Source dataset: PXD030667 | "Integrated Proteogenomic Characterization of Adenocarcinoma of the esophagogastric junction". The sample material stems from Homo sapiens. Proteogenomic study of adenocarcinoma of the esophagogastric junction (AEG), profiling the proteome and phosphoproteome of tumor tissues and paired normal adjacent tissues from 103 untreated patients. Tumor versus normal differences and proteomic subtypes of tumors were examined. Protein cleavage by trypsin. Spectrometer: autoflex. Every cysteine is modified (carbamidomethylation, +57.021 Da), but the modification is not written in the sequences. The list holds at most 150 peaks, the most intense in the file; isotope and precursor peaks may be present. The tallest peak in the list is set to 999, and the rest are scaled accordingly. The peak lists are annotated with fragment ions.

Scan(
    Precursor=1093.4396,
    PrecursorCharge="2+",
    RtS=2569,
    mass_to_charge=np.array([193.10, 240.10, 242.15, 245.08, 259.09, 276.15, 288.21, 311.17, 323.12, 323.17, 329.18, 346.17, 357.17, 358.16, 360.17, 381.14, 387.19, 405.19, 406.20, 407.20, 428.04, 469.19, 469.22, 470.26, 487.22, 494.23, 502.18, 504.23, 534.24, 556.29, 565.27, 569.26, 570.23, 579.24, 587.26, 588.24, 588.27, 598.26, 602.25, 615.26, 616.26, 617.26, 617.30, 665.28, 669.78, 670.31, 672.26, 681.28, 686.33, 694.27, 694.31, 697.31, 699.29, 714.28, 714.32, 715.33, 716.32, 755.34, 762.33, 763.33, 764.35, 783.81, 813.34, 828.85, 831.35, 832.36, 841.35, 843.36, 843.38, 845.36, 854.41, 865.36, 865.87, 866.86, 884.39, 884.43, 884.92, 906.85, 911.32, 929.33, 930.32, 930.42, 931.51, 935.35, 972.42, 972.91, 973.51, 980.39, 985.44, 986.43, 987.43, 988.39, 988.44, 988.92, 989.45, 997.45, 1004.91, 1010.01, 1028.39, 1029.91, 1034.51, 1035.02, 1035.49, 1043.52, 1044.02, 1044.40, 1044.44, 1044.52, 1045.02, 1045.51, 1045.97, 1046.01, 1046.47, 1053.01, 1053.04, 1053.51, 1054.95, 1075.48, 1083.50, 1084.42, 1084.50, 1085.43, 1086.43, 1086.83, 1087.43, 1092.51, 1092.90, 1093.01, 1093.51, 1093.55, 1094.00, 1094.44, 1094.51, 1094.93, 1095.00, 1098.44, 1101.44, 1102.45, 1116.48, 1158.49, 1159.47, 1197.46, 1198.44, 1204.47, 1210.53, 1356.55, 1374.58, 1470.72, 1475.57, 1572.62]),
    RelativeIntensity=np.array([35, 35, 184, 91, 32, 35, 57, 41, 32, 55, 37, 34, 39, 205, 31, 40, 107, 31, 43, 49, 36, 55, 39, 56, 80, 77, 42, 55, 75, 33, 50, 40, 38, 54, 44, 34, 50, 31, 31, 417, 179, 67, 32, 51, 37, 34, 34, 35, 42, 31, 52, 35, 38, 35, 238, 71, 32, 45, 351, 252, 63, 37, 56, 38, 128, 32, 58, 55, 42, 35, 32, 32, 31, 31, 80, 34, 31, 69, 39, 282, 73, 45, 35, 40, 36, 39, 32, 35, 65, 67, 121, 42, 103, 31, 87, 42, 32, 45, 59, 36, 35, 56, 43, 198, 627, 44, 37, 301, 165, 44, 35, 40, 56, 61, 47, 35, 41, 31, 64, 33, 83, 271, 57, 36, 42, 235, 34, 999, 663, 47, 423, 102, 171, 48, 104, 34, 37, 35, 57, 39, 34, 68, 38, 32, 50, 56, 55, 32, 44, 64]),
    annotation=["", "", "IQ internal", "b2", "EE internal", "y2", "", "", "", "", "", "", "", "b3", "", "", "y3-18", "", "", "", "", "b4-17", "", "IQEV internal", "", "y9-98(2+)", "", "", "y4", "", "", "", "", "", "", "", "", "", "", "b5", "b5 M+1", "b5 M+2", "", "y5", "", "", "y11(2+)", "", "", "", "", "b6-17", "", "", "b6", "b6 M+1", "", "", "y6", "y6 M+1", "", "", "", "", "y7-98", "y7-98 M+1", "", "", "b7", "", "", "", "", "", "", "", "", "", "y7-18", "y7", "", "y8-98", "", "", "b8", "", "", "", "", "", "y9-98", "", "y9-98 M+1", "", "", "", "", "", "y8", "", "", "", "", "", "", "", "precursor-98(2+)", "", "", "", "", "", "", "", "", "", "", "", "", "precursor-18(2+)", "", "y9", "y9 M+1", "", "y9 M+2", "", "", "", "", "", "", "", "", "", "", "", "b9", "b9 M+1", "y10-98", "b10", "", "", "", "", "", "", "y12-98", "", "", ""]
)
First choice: DEIQEVEEEGVS[Phospho]PMEEEK
Assignment confidence: very high
Calculated mass: 2184.8658 Da; Error: -0.5 ppm; Intensity explained: 33%; Bonds covered: 13 of 17; Source protein: Uncharacterized protein C11orf96 (C11orf96, Q7Z7L8); Location: 61-78; Taxon: Homo sapiens; Peptide ends: one end was not made by the enzyme; Order not fixed by the main ion series: D1-E2, Q4-E5, E17-K18